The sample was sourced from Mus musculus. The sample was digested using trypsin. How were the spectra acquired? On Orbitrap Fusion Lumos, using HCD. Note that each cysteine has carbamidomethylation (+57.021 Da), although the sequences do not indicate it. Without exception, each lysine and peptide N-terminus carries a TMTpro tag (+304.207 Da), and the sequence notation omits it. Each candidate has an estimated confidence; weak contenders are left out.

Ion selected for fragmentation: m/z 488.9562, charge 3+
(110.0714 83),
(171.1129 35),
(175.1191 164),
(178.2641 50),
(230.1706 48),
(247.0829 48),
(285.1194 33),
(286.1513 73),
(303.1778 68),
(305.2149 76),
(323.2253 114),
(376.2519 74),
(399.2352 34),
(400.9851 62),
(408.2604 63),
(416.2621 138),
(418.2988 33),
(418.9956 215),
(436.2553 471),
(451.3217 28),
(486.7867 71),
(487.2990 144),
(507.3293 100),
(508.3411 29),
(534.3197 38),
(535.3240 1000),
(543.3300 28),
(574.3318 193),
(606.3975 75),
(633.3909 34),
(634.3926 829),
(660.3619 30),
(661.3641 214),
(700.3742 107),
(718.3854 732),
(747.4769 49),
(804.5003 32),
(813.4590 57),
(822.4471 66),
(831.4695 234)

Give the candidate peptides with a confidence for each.
1. MVVLGSSALQR (99%)

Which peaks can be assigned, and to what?
  535.3240 b2
  634.3926 b3
  718.3854 y7
  436.2553 b1
  831.4695 y8
  661.3641 y6
  574.3318 y5
  175.1191 y1
  487.2990 y4
  416.2621 y3
  700.3742 y7-H2O
  507.3293 a2
  305.2149 whole tag
  606.3975 a3
  286.1513 y2-NH3
  303.1778 y2
  408.2604 a1
  813.4590 y8-H2O
  747.4769 b4
  171.1129 LG internal
  399.2352 y3-NH3
  804.5003 b5

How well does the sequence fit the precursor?
m/z calculated: 488.9558. Resulting error: +0.9 ppm.

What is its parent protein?
NADH-ubiquinone oxidoreductase 75 kDa subunit, mitochondrial (Ndufs1, Q91VD9), residues 473 to 483.

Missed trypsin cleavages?
No.